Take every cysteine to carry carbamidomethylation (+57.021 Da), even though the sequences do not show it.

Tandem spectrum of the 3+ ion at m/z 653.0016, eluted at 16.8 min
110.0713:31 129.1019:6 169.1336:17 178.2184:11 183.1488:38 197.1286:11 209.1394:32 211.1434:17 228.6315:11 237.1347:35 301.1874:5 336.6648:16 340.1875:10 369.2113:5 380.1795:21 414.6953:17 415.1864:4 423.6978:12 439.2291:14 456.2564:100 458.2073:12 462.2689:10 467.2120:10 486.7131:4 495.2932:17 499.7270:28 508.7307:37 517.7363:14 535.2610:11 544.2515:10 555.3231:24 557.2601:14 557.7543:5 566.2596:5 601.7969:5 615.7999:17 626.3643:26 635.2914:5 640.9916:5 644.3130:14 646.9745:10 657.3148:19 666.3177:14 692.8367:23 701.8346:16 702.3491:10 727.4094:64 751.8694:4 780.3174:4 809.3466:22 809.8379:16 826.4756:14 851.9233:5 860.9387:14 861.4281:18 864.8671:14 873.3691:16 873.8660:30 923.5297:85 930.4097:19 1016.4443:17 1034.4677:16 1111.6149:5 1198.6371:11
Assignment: HVSPNHSSSTPVTAVPPSR [0.99]
Formula: C83H133N27O28
Share of listed intensity explained: 72%
Cleavages seen: 12 of 18
Measured neutral mass: 1955.983 Da
Order taken from the database: H1-V2, S3-N5, P16-R19
Ion assignments: 110.0713 immonium H | 169.1336 int(PV-CO) | 197.1286 int(PV) | 209.1394 a2+ | 228.6315 y4++ | 237.1347 b2+ | 336.6648 b6++ | 369.2113 int(PVTA) | 380.1795 b7++ | 414.6953 b8-H2O++ | 415.1864 b8-NH3++ | 423.6978 b8++ | 439.2291 y4-NH3+ | 456.2564 y4+ | 458.2073 b9-H2O++ | 462.2689 y9++ | 467.2120 b9++ | 508.7307 b10-H2O++ | 517.7363 b10++ | 535.2610 b5+ | 555.3231 y5+ | 557.2601 b11-H2O++ | 557.7543 b11-NH3++ | 566.2596 b11++ | 615.7999 b12++ | 626.3643 y6+ | 657.3148 b13-H2O++ | 666.3177 b13++ | 692.8367 b14-H2O++ | 701.8346 b14++ | 727.4094 y7+ | 826.4756 y8+ | 851.9233 y17-H2O++ | 860.9387 y17++ | 861.4281 y17++ iso1 | 923.5297 y9+ | 1016.4443 b10-H2O+ | 1034.4677 b10+ | 1111.6149 y11+ | 1198.6371 y12+

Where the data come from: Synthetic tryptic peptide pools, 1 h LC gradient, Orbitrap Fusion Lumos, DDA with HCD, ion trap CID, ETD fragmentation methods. For these spectra the fragmentation method was HCD. The peptides are synthetic standards.